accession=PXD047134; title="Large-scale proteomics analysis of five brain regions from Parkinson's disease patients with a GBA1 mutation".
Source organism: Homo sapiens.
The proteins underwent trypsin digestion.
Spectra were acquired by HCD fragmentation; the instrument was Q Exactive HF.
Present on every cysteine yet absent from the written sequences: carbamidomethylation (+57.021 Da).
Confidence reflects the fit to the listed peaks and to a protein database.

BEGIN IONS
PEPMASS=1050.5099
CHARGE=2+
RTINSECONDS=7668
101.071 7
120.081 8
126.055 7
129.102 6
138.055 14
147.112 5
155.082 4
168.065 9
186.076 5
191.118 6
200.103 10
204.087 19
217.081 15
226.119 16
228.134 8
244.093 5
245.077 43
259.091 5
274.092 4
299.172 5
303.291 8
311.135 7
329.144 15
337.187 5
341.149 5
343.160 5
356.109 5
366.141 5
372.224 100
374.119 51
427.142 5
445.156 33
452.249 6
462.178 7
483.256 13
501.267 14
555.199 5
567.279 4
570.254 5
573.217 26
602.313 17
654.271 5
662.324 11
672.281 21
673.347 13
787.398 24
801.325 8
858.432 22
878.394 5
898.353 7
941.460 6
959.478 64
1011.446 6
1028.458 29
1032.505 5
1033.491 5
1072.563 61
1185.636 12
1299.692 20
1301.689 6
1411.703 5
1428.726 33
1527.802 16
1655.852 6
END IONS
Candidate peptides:
1. DEEAQVENLITANATEPQK | very strong
Modified residues: none | Mass error: +1.6 ppm | Matched intensity: 82% | Backbone bonds with an ion: 16 of 18 | Source protein: FXYD domain-containing ion transport regulator 6 (FXYD6, Q9H0Q3) | Location: 74-92 | Taxon: Homo sapiens | Peptide ends: one end was not made by the enzyme
Fragment matches: {"y1": 147.11, "y3": 372.22, "y4": 501.27, "y5": 602.31, "y6": 673.35, "y7": 787.40, "y8": 858.43, "y9": 959.48, "y10": 1072.56, "y11": 1185.64, "y12": 1299.69, "y13": 1428.73, "y14": 1527.80, "y15": 1655.85, "b2": 245.08, "b3": 374.12, "b4": 445.16, "b5": 573.22, "b6": 672.28, "b7": 801.33, "b9": 1028.46, "y1-H2O": 129.10, "y4-H2O": 483.26, "y9-H2O": 941.46, "y13-NH3": 1411.70, "b3-H2O": 356.11, "b4-H2O": 427.14, "b5-H2O": 555.20, "b6-H2O": 654.27, "a2": 217.08, "int AQ": 200.10, "int PQ": 226.12, "int QV": 228.13, "int EN": 244.09, "int EE": 259.09, "int AQV": 299.17, "int EAQ-H2O": 311.14, "int EAQ": 329.14, "int VEN": 343.16, "imm. Q": 101.07}